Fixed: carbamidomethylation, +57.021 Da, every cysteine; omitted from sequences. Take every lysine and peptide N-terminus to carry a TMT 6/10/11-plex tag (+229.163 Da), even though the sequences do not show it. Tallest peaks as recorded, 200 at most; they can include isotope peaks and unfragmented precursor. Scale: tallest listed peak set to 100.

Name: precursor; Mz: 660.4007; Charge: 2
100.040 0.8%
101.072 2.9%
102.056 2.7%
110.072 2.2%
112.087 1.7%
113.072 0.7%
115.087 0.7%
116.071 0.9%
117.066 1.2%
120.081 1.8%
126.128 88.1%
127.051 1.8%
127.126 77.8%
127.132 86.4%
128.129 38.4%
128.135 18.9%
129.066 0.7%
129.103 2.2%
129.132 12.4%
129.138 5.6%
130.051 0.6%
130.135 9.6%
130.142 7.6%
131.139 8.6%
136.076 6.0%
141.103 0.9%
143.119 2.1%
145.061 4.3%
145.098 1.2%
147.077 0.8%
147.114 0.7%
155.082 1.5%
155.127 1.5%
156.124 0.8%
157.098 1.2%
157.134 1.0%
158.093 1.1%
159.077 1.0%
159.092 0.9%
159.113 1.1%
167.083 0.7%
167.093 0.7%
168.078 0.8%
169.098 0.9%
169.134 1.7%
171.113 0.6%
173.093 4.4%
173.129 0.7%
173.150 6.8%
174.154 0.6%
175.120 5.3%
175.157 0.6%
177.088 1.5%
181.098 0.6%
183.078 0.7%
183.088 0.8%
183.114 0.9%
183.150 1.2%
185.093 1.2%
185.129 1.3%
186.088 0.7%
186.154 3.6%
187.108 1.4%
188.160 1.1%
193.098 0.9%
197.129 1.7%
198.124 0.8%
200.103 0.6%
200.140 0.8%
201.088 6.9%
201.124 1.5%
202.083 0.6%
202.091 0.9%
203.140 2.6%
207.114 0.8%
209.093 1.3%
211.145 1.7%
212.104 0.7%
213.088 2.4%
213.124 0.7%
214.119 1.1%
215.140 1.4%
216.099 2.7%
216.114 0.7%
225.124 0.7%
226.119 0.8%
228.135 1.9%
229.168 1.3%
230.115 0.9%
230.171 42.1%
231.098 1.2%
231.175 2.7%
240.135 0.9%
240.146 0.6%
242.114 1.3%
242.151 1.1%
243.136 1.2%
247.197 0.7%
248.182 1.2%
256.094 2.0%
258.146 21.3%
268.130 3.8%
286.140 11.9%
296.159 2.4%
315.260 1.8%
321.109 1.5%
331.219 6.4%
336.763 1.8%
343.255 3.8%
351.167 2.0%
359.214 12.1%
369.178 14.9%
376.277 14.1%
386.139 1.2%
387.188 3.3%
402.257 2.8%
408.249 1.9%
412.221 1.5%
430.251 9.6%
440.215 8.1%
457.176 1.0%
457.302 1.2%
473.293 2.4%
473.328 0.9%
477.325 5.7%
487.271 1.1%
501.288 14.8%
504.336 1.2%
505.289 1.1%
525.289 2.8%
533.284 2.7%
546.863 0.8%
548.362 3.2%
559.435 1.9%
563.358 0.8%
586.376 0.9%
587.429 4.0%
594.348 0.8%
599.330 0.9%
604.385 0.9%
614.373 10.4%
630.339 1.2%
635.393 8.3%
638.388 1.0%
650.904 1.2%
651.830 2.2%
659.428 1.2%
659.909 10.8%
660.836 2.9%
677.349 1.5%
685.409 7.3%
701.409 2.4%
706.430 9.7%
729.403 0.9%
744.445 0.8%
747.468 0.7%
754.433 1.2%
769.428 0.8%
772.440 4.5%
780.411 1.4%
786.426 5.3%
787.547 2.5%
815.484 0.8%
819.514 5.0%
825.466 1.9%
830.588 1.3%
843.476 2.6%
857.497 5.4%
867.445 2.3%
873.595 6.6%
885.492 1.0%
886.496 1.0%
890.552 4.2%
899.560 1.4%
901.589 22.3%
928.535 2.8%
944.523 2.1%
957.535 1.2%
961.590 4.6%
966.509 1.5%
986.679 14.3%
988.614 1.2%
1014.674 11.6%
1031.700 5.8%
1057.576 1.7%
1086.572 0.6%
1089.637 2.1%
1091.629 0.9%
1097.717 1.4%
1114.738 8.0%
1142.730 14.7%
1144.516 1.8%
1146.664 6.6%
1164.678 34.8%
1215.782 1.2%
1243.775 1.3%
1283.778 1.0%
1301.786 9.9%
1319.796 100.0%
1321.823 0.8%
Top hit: EAALASATK (prob. 99%)
Mods: only the fixed ones
Calculated monoisotopic mass: 1318.7862 Da
Matched intensity: 60%
Neutral mass: 1318.787 Da
Peptide ends: one end was not made by the enzyme
Stretches of unproven order: none
Annotation:
1319.796 → prec
126.128 → reporter
127.132 → reporter
127.126 → reporter
230.171 → cleaved tag
128.129 → reporter
128.135 → reporter
501.288 → b(3)
376.277 → y(1)
129.132 → reporter
359.214 → b(1)
614.373 → b(4)
706.430 → y(5)
130.135 → reporter
430.251 → b(2)
131.139 → reporter
635.393 → y(4)
130.142 → reporter
685.409 → b(5)
331.219 → a(1)
477.325 → y(2)
129.138 → reporter
819.514 → y(6)
961.590 → y(8)
772.440 → b(6)
890.552 → y(7)
548.362 → y(3)
402.257 → a(2)
102.056 → E immonium
231.175 → cleaved tag iso1
843.476 → b(7)
473.293 → a(3)
944.523 → b(8)
825.466 → b(7)-H2O
754.433 → b(6)-H2O
586.376 → a(4)
230.115 → ASA internal
744.445 → a(6)
815.484 → a(7)
212.104 → ASA-H2O internal

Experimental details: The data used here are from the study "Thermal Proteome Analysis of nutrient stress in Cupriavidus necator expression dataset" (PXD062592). Sample: Cupriavidus necator H16. Recorded for this sample: strain: H16; material: cells. Protease: trypsin. Acquired on Q Exactive. Where isotope peaks gave a fragment's charge, it was converted to its singly charged m/z.